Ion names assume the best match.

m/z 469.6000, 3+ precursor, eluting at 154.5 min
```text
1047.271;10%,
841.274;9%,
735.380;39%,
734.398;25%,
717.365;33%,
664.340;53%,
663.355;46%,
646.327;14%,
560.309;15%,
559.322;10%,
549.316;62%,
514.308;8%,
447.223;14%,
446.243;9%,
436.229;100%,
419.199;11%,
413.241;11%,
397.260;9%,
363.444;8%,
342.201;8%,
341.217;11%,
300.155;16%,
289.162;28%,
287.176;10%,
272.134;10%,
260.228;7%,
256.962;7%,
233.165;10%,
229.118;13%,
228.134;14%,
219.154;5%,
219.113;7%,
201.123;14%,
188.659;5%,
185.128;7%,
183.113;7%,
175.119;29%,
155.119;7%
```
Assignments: y(1) at 175.119; y(2) at 289.162; y(3) at 436.229; y(4) at 549.316; y(5) at 663.355; y(6) at 734.398; b(2) at 229.118; b(3) at 342.201; b(4) at 413.241; b(5) at 560.309; y(2)-NH3 at 272.134; y(3)-NH3 at 419.199; y(5)-NH3 at 646.327; y(6)-NH3 at 717.365; a(2) at 201.123; int(LA) at 185.128; int(AF) at 219.113; int(NL) at 228.134; int(N[Deamidated]LA) at 300.155; int(FIAN) at 446.243; int(N[Deamidated]LAF) at 447.223
Peptide: LN[Deamidated]LAFIANLFNR (prob. 0.90); else LNLAFIAN[Deamidated]LFNR (prob. 0.10)
The site of the modification is ambiguous.
Elemental formula: C66H103N17O17
Theoretical neutral mass: 1405.7718 Da
Bonds covered: 10 of 11
Organism: Homo sapiens

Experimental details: Derived from Homo sapiens. The sample: material: monocyte culture supernatant (secretome); method: SDS-PAGE in-gel digest, nanoLC-MS/MS Q Exactive HCD, label-free. The proteins had been digested by trypsin. Fragmented by HCD.